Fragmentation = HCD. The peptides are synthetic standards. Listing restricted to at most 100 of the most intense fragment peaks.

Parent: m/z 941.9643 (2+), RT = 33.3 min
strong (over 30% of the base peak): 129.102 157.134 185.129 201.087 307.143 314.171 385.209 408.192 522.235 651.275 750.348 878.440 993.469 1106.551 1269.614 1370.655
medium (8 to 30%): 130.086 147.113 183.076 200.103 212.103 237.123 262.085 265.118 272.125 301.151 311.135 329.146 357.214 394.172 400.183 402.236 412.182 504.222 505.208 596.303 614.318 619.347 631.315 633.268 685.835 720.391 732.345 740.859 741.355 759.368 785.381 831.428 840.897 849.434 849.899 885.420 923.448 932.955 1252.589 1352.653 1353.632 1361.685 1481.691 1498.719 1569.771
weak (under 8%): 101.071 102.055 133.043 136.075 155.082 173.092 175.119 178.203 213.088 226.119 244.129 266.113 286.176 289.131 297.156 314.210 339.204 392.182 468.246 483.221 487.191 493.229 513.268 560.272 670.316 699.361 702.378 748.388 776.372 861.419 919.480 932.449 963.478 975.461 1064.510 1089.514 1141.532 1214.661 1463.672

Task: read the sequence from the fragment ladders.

At charge 2+, a precursor m/z of 941.9643 gives a neutral mass of 1881.914 Da.

The y-ion series, read from the C-terminus, with a start of 19.018 (water plus a proton):
y1 147.113: +128.095 = K
y2 307.143: +160.030 = C(+57.02)
y3 408.192: +101.049 = T
y4 522.235: +114.043 = N
y5 651.275: +129.040 = E
y6 750.348: +99.073 = V
y7 878.440: +128.092 = K
y8 993.469: +115.029 = D
y9 1106.551: +113.082 = L/I
y10 1269.614: +163.063 = Y
y11 1370.655: +101.041 = T
y12 1498.719: +128.064 = Q
y13 1569.771: +71.052 = A
Delta (MH+ - last y): 313.15 = a stretch of undetermined residues

b ladder from the N-terminus, baseline proton = 1.007:
b2 185.129: +184.122 = tentatively A + L/I, order unknown
b3 314.171: +129.042 = E
b4 385.209: +71.038 = A
b5 513.268: +128.059 = Q
b6 614.318: +101.050 = T
b ion 1361.685: +747.367 = a stretch of undetermined residues

Putting the steps together: [184.122]EAQTYLDKVENTC(cam)K. This is not a full sequence. Read L as L or I.

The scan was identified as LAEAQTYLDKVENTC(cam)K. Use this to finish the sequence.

184.122 = LA (calculated 184.121)
Total: 1881.914 Da calculated, 1881.914 Da from the precursor.

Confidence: almost certain
Assigned peaks:
101.071	immonium Q
102.055	immonium E
129.102	y1-H2O
130.086	y1-NH3
133.043	immonium C(cam)
136.075	immonium Y
147.113	y1
157.134	a2
173.092	internal-AE-CO
183.076	internal-AE-H2O
185.129	b2
200.103	internal-AQ
201.087	internal-AE
237.123	internal-TY-CO
244.129	internal-DK
262.085	internal-TC(cam)
265.118	internal-TY
272.125	internal-AEA
286.176	a3
289.131	y2-H2O
301.151	internal-AQT
307.143	y2
311.135	internal-EAQ-H2O
314.171	b3
329.146	internal-EAQ
357.214	a4
385.209	b4
392.182	internal-YLD
400.183	internal-AEAQ
408.192	y3
493.229	internal-TYLD
504.222	y4-H2O
505.208	y4-NH3
513.268	b5
522.235	y4
596.303	b6-H2O
614.318	b6
633.268	y5-H2O
651.275	y5
685.835	y11^2
732.345	y6-H2O
740.859	y12-H2O^2
741.355	y12-NH3^2
750.348	y6
759.368	b7-H2O
776.372	y13-H2O^2
785.381	y13^2
840.897	y14-H2O^2
849.899	y14^2
861.419	y7-NH3
878.440	y7
885.420	y15^2
932.955	parent-H2O^2
975.461	y8-H2O
993.469	y8
1089.514	y9-NH3
1106.551	y9
1252.589	y10-NH3
1269.614	y10
1352.653	y11-H2O
1353.632	y11-NH3
1361.685	b12
1370.655	y11
1481.691	y12-NH3
1498.719	y12
1569.771	y13